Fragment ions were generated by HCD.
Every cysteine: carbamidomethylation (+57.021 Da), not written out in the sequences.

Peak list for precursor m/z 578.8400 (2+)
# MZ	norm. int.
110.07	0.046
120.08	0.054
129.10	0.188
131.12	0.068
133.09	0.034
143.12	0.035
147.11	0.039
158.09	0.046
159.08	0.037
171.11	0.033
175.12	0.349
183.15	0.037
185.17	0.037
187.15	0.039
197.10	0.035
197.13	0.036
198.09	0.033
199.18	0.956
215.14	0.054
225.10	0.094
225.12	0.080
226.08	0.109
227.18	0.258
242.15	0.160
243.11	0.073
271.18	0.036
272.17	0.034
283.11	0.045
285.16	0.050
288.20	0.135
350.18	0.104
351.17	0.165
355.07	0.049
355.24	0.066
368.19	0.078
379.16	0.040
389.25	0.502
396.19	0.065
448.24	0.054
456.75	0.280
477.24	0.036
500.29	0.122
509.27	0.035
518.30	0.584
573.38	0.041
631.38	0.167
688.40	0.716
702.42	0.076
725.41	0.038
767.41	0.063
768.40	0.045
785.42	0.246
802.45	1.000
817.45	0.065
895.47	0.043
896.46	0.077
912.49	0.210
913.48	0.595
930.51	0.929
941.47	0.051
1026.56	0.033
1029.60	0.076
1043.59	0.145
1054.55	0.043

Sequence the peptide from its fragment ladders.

The neutral mass calculated from the precursor m/z 578.8400 and charge 2+ is 1155.665 Da.

y ions, from the C-terminus, starting at water plus a proton (19.018):
y1 175.12: +156.10 = R
y2 288.20: +113.08 = L/I
y3 389.25: +101.05 = T
y4 518.30: +129.05 = E
y5 631.38: +113.08 = L/I
y6 688.40: +57.02 = G
y7 802.45: +114.05 = N
y8 930.51: +128.06 = Q
y9 1043.59: +113.08 = L/I
Step from the final y ion to the whole peptide (MH+): 113.08 = L/I

b series, read from the N-terminus, starting from a proton (1.007):
b2 227.18: +226.17 = maybe L/I + L/I
b3 355.24: +128.06 = Q

matched_peptide = ILQNGLETLR; calculated_mass = 1155.661 Da. The mass differences alone cannot distinguish L from I.

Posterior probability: 99%
Fragment assignments:
mz,ion
143.12,GL-CO internal
158.09,y1-NH3
171.11,GL internal
175.12,y1
187.15,TL-CO internal
197.13,TL-H2O internal
199.18,a2
215.14,TL internal
227.18,b2
242.15,LQ internal
243.11,QN internal
271.18,y2-NH3
285.16,NGL internal
288.20,y2
355.24,b3
389.25,y3
456.75,y8-H2O(2+)
500.29,y4-H2O
509.27,b5-NH3
518.30,y4
631.38,y5
688.40,y6
785.42,y7-NH3
802.45,y7
912.49,y8-H2O
913.48,y8-NH3
930.51,y8
1026.56,y9-NH3
1043.59,y9